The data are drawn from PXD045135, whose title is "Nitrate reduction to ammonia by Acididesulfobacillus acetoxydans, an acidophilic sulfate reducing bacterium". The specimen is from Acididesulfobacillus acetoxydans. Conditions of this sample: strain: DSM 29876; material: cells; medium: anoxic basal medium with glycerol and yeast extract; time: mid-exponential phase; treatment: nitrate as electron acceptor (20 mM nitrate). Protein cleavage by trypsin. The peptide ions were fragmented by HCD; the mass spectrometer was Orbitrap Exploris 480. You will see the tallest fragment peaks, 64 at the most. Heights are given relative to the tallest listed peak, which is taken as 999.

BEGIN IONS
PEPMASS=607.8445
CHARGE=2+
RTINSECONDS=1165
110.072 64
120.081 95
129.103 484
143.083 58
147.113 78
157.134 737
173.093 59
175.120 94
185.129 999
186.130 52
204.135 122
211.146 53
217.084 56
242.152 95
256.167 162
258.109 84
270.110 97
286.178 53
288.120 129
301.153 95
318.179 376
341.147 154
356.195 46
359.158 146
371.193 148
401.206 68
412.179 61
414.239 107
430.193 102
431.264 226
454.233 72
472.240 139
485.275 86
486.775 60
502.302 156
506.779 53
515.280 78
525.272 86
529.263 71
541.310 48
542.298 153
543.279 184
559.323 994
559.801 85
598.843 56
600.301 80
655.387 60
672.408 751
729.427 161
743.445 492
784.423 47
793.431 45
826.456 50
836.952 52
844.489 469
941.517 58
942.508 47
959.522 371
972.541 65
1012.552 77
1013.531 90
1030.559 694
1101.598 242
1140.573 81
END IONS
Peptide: LAADTAIGAINGK
Reliability: 0.99
Modified residues: none
Chemical formula: C52H91N15O18
Mass error: +6.4 ppm
Intensity explained: 86%
Bonds covered: 12 of 12
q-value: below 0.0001
Annotation: 147.113 = y1, 204.135 = y2, 318.179 = y3, 431.264 = y4, 502.302 = y5, 559.323 = y6, 672.408 = y7, 743.445 = y8, 844.489 = y9, 959.522 = y10, 1030.559 = y11, 1101.598 = y12, 185.129 = b2, 256.167 = b3, 371.193 = b4, 472.240 = b5, 543.279 = b6, 784.423 = b9, 129.103 = y1-H2O, 301.153 = y3-NH3, 414.239 = y4-NH3, 485.275 = y5-NH3, 542.298 = y6-NH3, 655.387 = y7-NH3, 941.517 = y10-H2O, 1012.552 = y11-H2O, 1013.531 = y11-NH3, 506.779 = y11-H2O²⁺, 454.233 = b5-H2O, 525.272 = b6-H2O, 157.134 = a2, 598.843 = prec-H2O²⁺, 143.083 = int. AA, 173.093 = int. TA, 217.084 = int. DT, 242.152 = int. AIG, 258.109 = int. AAD, 270.110 = int. ADT-H2O, 286.178 = int. TAI, 288.120 = int. ADT, 356.195 = int. GAIN, 359.158 = int. AADT, 401.206 = int. DTAI